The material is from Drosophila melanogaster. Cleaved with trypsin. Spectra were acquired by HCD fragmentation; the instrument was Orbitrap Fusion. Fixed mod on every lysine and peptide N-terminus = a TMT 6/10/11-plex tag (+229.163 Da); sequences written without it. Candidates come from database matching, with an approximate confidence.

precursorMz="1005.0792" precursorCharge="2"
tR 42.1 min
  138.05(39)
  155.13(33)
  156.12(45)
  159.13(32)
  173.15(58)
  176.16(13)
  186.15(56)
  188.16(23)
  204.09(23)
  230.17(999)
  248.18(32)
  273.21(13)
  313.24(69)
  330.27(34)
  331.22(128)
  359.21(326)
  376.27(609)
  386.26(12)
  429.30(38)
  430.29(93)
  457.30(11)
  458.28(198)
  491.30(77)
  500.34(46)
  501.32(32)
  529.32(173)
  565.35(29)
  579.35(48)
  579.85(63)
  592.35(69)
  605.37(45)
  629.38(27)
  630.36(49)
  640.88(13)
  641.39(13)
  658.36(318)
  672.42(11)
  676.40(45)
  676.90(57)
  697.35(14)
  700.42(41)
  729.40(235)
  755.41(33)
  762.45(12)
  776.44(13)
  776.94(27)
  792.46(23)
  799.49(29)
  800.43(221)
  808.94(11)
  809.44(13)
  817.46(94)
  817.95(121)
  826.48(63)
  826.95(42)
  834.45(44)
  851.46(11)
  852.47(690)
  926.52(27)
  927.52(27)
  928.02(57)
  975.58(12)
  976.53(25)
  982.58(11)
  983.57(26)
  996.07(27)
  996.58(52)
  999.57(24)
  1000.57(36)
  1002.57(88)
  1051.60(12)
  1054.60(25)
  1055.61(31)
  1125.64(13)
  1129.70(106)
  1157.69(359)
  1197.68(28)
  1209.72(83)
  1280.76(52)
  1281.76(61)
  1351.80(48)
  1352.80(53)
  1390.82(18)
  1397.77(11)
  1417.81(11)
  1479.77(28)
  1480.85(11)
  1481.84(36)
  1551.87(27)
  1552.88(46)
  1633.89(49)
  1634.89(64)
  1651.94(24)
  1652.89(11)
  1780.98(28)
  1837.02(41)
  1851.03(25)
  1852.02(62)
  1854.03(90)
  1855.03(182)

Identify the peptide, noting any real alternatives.
EVAEAAKPYTDK
Confidence: 99%

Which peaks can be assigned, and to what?
376.27: y1; 491.30: y2; 592.35: y3; 755.41: y4; 852.47: y5; 1209.72: y6; 605.37: y6++; 1280.76: y7; 640.88: y7++; 1351.80: y8; 676.40: y8++; 1480.85: y9; 1551.87: y10; 776.44: y10++; 359.21: b1; 458.28: b2; 529.32: b3; 658.36: b4; 729.40: b5; 800.43: b6; 1157.69: b7; 579.35: b7++; 1417.81: b9; 1633.89: b11; 834.45: y5-H2O; 331.22: a1; 430.29: a2; 501.32: a3; 630.36: a4; 1129.70: a7; 996.07: parent-H2O++; 429.30: int. AK; 500.34: int. AAK; 629.38: int. EAAK; 230.17: cleaved tag; 579.85: b7++ isotope; 641.39: y7++ isotope; 676.90: y8++ isotope; 996.58: parent-H2O++ isotope; 1281.76: y7 isotope; 1352.80: y8 isotope; 1552.88: y10 isotope; 1634.89: b11 isotope

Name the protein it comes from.
GEO08256p1 (CT27394, Q9W306), residues 53 to 64.

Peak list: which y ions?
y1, y2, y3, y4, y5, y6, y7, y8, y9 and y10.

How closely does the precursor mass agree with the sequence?
With a calculated m/z of 1005.0797, the error comes to -0.5 ppm.

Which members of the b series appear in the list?
b1, b2, b3, b4, b5, b6, b7, b9 and b11.